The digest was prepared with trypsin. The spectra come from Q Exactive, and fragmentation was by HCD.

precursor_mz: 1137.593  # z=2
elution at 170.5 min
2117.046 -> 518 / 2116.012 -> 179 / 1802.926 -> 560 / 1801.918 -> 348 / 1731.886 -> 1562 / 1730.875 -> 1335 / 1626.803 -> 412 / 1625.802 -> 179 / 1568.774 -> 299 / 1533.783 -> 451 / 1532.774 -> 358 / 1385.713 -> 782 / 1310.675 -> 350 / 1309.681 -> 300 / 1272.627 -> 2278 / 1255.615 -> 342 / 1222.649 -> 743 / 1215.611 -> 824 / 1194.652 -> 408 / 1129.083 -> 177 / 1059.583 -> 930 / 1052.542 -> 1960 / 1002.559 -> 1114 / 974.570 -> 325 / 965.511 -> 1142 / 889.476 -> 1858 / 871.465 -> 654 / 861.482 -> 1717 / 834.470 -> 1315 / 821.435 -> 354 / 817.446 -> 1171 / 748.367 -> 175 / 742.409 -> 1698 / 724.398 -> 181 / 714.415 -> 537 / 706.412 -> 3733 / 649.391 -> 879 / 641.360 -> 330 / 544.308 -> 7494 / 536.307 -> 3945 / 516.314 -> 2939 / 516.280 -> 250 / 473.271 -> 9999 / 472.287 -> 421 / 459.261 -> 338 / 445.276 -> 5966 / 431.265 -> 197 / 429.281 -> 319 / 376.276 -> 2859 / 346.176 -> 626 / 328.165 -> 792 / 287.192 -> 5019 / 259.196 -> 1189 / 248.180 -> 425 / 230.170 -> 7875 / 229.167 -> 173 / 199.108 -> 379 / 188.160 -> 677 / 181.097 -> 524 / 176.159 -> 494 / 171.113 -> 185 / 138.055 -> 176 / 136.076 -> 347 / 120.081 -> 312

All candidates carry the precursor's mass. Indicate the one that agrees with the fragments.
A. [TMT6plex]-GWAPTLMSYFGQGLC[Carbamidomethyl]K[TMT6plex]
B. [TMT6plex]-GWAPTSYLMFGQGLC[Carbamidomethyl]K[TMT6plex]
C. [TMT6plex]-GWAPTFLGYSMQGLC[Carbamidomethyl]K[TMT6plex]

The answer is C. Matched b and y ions stand at 15 for A, 15 for B and 25 for C.

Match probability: 99%
Fragment annotation: y1 at 376.28, y2 at 536.31, y3 at 649.39, y4 at 706.41, y5 at 834.47, y6 at 965.51, y7 at 1052.54, y8 at 1215.61, y9 at 1272.63, y10 at 1385.71, y11 at 1532.77, y13 at 1730.88, y14 at 1801.92, b1 at 287.19, b2 at 473.27, b3 at 544.31, b4 at 641.36, b5 at 742.41, b6 at 889.48, b7 at 1002.56, b8 at 1059.58, b9 at 1222.65, b10 at 1309.68, b12 at 1568.77, b13 at 1625.80, y5-17 at 817.45, b5-18 at 724.40, b6-18 at 871.47, a1 at 259.20, a2 at 445.28, a3 at 516.31, a5 at 714.42, a6 at 861.48, a7 at 974.57, a9 at 1194.65, prec-17(2+) at 1129.08, internal LG at 171.11, internal PT-18 at 181.10, internal PT at 199.11, internal PTF-18 at 328.17, internal PTF at 346.18, internal PTFL at 459.26, internal PTFLG at 516.28, imm. F at 120.08, imm. Y at 136.08, tag ion at 230.17, b10 isotope at 1310.68, y11 isotope at 1533.78, y13 isotope at 1731.89, y14 isotope at 1802.93